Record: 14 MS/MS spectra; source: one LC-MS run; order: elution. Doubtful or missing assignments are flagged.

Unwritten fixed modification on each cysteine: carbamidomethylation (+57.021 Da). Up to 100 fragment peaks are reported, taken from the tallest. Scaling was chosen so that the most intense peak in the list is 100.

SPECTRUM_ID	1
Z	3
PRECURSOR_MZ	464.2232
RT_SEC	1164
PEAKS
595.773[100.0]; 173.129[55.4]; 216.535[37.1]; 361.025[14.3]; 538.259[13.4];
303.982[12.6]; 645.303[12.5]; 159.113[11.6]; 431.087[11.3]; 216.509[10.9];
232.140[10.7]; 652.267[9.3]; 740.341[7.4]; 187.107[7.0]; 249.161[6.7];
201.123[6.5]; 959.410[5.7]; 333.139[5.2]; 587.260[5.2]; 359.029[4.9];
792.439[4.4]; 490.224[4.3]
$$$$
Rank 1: TVDVNTRDEEGR (90%)
Theoretical neutral mass: 1389.6484 Da
Protein: Acyl-CoA-binding domain-containing protein 6 (acbd6, Q4V8X4)
Interpreted peaks:
a2 173.129
b2 201.123
y2 232.140
y4 490.224
y9(2+) 538.259
y10-NH3(2+) 587.260
y10(2+) 595.773
y11(2+) 645.303
y8-NH3 959.410

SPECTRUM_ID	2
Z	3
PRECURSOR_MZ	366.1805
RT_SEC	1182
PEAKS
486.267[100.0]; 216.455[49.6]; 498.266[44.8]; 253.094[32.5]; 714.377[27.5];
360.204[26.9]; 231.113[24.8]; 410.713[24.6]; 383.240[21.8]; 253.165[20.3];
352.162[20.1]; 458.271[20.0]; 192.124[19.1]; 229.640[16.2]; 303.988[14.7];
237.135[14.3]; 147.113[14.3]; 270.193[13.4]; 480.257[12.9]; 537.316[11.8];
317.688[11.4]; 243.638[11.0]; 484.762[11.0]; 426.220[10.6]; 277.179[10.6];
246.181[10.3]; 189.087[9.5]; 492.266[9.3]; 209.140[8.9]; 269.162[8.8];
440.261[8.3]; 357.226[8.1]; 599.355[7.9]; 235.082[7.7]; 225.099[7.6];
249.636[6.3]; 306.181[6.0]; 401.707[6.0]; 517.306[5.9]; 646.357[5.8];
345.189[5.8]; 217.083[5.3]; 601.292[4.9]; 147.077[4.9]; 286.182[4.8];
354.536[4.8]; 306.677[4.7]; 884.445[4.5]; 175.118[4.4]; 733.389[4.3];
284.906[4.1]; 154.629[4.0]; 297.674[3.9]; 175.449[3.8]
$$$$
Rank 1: EFSSEDRVK (90%)
Theoretical neutral mass: 1095.5197 Da
Protein: Heat shock protein 75 kDa, mitochondrial (trap1, A0A2R8RKV0)
Interpreted peaks:
y1 147.113
y2 246.181
y7-H2O(2+) 401.707
y7(2+) 410.713
y4 517.306
y5 646.357
y6 733.389

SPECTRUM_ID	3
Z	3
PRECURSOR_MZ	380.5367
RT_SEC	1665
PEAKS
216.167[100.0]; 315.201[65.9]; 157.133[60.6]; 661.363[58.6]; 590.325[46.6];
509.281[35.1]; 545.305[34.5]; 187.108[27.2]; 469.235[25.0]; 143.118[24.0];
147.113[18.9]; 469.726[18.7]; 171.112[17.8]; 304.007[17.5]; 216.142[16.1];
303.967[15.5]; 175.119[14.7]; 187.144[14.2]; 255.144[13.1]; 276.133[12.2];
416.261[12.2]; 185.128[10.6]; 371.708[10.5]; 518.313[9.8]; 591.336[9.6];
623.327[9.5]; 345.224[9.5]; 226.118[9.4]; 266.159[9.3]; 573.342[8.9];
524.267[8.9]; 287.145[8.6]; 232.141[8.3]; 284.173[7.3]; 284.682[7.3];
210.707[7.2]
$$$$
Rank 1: AIQGFNPQHK (85%) / none of these (15%)
Theoretical neutral mass: 1138.5883 Da
Protein: Serine/threonine-protein phosphatase (ppp3ccb, A0A8M2B1V9)
Interpreted peaks:
y1 147.113
a2 157.133
b2 185.128
y4(2+) 255.144
y2-H2O 266.159
y2 284.173
y8-NH3(2+) 469.726
y4 509.281
y5 623.327

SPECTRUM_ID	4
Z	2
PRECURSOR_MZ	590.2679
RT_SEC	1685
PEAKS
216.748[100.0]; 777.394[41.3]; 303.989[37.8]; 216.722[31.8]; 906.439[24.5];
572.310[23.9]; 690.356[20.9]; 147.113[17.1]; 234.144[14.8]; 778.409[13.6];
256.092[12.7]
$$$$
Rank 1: GSEESVNGSWK (90%)
Theoretical neutral mass: 1178.5204 Da
Protein: Calcium/calmodulin-dependent protein kinase 1Db (camk1db, B5MF72)
Interpreted peaks:
y1 147.113
b3-H2O 256.092
y6 690.356
y7 777.394
y8 906.439

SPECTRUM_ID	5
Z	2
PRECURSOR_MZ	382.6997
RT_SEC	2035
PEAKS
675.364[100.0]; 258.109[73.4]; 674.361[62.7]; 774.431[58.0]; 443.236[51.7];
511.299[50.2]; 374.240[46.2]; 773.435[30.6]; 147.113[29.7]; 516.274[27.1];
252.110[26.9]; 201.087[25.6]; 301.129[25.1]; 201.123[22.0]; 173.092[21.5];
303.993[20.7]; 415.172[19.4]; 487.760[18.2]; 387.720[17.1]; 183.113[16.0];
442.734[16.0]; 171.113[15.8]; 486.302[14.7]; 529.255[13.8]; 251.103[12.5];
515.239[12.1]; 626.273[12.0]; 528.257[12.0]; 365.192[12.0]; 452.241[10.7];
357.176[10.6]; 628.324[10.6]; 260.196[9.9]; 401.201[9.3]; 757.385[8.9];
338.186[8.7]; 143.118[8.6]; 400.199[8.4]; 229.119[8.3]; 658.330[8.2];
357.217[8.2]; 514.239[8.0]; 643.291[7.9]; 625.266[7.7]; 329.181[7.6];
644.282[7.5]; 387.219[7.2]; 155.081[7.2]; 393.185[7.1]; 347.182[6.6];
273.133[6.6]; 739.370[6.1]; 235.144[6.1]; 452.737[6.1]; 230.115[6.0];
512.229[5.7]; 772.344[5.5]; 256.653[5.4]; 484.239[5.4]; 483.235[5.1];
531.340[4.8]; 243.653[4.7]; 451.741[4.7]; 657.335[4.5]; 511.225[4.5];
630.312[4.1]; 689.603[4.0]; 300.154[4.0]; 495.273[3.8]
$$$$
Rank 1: none found

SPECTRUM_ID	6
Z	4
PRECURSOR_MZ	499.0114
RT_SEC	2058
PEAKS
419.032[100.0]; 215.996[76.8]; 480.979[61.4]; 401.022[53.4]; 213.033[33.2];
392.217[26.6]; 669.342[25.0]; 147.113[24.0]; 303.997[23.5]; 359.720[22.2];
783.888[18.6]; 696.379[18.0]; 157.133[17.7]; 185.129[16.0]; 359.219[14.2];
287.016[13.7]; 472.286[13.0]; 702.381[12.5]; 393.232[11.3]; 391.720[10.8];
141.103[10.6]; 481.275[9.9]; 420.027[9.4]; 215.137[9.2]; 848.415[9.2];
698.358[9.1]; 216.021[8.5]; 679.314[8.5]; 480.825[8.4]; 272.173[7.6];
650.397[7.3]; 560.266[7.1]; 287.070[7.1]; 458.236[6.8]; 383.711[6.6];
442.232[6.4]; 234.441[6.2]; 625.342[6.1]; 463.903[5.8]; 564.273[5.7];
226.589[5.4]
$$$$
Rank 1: IAIETQPLHHDHEPVTR (90%)
Theoretical neutral mass: 1992.0177 Da
Protein: Microtubule-associated protein 6 homolog isoform X1 (map6a, E7F624)
Interpreted peaks:
a2 157.133
b2 185.129
y4 472.286
y9(2+) 564.273
y11(2+) 669.342
y13(2+) 783.888
y14(2+) 848.415

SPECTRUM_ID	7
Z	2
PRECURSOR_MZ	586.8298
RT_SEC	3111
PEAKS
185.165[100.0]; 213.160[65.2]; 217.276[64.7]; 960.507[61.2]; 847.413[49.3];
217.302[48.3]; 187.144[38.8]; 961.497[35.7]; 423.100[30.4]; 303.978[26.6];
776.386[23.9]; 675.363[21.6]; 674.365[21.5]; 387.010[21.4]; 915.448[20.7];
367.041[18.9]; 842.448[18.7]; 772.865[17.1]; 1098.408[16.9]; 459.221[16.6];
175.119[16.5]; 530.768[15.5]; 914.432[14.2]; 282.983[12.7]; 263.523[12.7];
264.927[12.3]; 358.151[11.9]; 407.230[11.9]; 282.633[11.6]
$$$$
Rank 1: unassigned

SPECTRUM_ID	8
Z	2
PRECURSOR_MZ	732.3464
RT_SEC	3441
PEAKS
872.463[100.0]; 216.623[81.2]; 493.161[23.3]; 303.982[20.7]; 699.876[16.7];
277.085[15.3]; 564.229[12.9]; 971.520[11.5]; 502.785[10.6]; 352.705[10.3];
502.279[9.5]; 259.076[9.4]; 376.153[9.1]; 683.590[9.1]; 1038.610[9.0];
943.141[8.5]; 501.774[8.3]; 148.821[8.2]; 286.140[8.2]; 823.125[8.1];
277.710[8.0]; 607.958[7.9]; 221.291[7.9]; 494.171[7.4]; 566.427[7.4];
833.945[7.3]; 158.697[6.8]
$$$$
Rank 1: SEM(ox)EVPEAFGPVR (55%) / none of these (45%)
Interpreted peaks:
int(M(ox)EV) 376.153
b4 493.161
y8 872.463
y9 971.520

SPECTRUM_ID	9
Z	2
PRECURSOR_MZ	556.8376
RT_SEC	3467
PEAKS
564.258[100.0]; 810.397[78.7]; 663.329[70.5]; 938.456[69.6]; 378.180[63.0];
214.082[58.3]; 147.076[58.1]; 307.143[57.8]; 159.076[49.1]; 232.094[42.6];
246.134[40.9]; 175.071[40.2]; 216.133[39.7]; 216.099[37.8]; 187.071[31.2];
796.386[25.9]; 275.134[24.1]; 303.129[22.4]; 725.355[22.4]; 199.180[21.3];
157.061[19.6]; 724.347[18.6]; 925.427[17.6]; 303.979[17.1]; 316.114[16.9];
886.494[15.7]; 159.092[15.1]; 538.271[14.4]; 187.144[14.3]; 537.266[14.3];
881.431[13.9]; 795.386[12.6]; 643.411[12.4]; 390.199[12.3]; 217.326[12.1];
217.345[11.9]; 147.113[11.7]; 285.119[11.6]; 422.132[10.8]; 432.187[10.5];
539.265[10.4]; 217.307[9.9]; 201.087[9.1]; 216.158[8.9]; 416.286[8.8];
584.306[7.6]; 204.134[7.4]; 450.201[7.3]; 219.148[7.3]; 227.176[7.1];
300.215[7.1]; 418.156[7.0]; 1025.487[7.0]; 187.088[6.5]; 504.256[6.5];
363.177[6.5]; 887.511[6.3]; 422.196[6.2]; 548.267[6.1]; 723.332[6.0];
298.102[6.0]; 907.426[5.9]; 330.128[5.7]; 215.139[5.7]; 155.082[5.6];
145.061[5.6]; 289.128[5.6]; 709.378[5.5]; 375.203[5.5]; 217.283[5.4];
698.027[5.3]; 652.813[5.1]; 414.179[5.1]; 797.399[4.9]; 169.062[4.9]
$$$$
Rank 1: LLDQGAVLVGK (55%) / none of these (45%)
Interpreted peaks:
y1 147.113
a2 199.180
y2 204.134
b2 227.176
y4 416.286
y7 643.411
y9 886.494
Looks chimeric with: SSGAFVWACK/2 at m/z 556.76, with b2 175.071, b3 232.094, b4 303.129, y2 307.143, y3 378.180, b5 450.201, y4 564.258, y5 663.329, y6 810.397, y7 881.431, y8 938.456, y9 1025.487

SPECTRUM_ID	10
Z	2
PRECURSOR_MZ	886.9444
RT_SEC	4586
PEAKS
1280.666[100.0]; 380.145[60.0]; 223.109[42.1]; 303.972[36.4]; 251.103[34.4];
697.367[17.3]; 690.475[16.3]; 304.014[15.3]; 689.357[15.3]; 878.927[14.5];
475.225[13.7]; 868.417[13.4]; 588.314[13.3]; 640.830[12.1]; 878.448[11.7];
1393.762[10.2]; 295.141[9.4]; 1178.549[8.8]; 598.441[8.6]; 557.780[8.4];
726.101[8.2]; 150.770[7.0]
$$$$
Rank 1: not identified

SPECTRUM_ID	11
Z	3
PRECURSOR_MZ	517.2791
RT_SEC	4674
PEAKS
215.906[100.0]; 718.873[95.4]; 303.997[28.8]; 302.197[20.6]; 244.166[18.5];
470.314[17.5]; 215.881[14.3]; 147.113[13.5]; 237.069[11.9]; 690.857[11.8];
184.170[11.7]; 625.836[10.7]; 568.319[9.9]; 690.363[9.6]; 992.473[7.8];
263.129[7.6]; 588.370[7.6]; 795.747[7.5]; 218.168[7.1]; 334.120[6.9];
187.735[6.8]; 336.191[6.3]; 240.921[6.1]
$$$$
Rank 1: IGEDYIRDLSQLK (98%)
Theoretical neutral mass: 1548.8148 Da
Protein: Phosphorylase, glycogen, muscle b isoform X1 (pygmb, A0AC58FYK6)
Interpreted peaks:
y1 147.113
y9(2+) 568.319
y5 588.370
y10(2+) 625.836
y11(2+) 690.363
y12(2+) 718.873

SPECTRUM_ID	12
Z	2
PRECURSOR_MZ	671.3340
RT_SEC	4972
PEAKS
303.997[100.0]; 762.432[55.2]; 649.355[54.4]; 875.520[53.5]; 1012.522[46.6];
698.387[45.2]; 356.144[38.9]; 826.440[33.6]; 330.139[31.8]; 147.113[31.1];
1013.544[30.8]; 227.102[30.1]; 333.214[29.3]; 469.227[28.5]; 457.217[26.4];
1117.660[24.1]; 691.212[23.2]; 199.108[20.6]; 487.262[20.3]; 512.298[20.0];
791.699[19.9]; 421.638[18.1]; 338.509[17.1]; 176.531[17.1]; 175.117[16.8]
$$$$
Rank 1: NSQWQFAFSVK (95%)
Theoretical neutral mass: 1340.6513 Da
Protein: Band 4.1-like protein 2 isoform X1 (wu:fi46h04, A0AC58I782)
Interpreted peaks:
y1 147.113
b3 330.139
y3 333.214
y6 698.387
y7 826.440
y8 1012.522

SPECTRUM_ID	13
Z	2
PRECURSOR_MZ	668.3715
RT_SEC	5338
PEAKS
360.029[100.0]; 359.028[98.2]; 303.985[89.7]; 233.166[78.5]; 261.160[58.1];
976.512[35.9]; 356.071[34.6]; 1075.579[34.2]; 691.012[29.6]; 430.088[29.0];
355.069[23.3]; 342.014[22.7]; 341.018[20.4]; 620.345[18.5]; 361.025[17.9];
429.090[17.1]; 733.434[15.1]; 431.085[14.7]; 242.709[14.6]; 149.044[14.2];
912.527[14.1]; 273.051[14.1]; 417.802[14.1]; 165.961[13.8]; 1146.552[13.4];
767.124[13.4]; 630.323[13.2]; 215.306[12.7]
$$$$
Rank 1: LFVDQLNM(ox)LVK (85%) / none of these (15%)
Theoretical neutral mass: 1334.7268 Da
Protein: Mannose-6-phosphate isomerase (mpi, Q3ZB95)
Interpreted peaks:
a2 233.166
b2 261.160
y5 620.345
y6 733.434
y8 976.512
y9 1075.579

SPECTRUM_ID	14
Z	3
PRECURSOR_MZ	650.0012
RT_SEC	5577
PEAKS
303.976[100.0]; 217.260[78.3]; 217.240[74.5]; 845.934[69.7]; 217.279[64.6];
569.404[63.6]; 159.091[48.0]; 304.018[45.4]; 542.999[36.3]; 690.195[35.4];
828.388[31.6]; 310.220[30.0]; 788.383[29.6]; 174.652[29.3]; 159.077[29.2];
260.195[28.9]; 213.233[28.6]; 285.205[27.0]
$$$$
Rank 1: ASVGYEHMFEEVPIVIK (90%)
Theoretical neutral mass: 1946.9812 Da
Protein: Eukaryotic translation initiation factor 3 subunit H-B (eif3hb, Q5PR67)
Interpreted peaks:
b2 159.077
y2 260.195
y5(2+) 285.205
y5 569.404
y14(2+) 845.934

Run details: Sample species: Danio rerio. Recorded for this sample: material: photoreceptor outer segments (retina); genotype: bbs1 knockout; time: adult, 5 months; extract: sucrose gradient enriched outer segments. The proteins underwent trypsin digestion. MS/MS on Q Exactive HF, fragmentation by HCD.